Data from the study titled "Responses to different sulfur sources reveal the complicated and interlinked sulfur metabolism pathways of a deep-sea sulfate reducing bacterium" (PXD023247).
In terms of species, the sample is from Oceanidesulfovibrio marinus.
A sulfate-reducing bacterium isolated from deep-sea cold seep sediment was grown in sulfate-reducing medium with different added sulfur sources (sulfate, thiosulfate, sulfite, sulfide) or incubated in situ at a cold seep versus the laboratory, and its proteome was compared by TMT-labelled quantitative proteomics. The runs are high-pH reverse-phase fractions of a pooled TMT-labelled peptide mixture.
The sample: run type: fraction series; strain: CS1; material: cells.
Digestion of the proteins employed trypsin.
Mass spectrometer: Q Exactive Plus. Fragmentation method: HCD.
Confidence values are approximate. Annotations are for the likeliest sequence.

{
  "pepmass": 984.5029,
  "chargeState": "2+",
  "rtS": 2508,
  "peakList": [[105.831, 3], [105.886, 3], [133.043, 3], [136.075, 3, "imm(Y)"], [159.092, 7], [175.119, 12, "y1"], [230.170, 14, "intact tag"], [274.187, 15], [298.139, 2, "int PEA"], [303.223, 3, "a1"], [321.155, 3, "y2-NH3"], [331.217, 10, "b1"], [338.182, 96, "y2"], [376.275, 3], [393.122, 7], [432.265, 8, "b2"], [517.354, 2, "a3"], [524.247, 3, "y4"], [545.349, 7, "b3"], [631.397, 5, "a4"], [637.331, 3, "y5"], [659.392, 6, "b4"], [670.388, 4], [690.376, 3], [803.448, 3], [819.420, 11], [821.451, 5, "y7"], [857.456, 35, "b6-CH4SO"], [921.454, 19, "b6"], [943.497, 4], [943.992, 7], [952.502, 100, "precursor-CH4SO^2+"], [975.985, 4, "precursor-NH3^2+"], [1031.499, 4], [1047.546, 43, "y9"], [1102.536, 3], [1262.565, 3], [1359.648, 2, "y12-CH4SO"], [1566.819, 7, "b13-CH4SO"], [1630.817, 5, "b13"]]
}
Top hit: (+229.16)-TTLNM(+15.99)DPEAIIADYR
Estimated confidence: 99%
Next best: none in contention
Mods: a TMT 6/10/11-plex tag on the N-terminus and oxidation on M5
Formula: C82[13C]4H139N20[15N]O29S
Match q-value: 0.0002
Species: Oceanidesulfovibrio marinus